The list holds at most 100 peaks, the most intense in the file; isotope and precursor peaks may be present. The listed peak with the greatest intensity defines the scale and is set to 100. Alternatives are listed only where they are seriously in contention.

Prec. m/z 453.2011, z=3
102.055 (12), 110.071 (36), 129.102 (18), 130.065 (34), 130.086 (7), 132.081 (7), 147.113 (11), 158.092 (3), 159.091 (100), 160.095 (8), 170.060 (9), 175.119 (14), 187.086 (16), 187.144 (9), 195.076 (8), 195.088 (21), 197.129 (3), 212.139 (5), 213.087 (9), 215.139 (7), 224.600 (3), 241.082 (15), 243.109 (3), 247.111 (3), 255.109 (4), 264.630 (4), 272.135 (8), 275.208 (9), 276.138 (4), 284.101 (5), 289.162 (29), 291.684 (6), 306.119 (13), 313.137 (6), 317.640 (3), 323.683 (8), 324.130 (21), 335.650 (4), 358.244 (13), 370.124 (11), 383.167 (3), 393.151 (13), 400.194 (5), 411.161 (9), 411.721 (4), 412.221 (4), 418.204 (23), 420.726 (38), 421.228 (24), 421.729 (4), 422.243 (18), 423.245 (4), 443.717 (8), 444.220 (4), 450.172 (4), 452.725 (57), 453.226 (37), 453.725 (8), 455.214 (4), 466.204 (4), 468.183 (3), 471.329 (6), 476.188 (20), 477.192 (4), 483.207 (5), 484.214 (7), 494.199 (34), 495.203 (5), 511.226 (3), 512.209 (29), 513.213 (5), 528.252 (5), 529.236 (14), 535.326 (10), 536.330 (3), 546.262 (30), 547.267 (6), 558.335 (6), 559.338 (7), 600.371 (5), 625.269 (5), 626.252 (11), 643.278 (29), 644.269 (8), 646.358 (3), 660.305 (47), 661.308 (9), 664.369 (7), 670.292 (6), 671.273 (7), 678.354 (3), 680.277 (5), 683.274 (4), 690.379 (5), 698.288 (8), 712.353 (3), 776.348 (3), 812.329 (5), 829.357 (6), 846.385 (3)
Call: HGESTWNQENR (99%)
Explained intensity: 49%
Bond coverage: 9 of 10
Precursor neutral mass: 1356.581 Da
Residues whose order the peaks leave open: H1-G2
Ion assignments:
102.055 Imm-E
110.071 Imm-H
158.092 y1-17
159.091 Imm-W
160.095 Imm-W isotope
175.119 y1
195.088 b2
243.109 NQ internal
264.630 y4-18^2
272.135 y2-17
289.162 y2
306.119 b3-18
324.130 b3
383.167 a4
393.151 b4-18
400.194 y3-18
411.161 b4
418.204 y3
484.214 a5
494.199 b5-18
495.203 b5-18 isotope
512.209 b5
513.213 b5 isotope
528.252 y4-18
529.236 y4-17
546.262 y4
547.267 y4 isotope
643.278 y5-17
660.305 y5
661.308 y5 isotope
670.292 a6
680.277 b6-18
698.288 b6
812.329 b7
829.357 y6-17
846.385 y6

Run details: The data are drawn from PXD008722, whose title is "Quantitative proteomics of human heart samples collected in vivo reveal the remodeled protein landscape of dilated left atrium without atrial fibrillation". Sample from Homo sapiens. Conditions of this sample: material: right atrium biopsy; clinical group: mitral valve regurgitation; fraction: 10. The protease here was trypsin. Tandem mass spectra were obtained on Q Exactive by means of HCD fragmentation.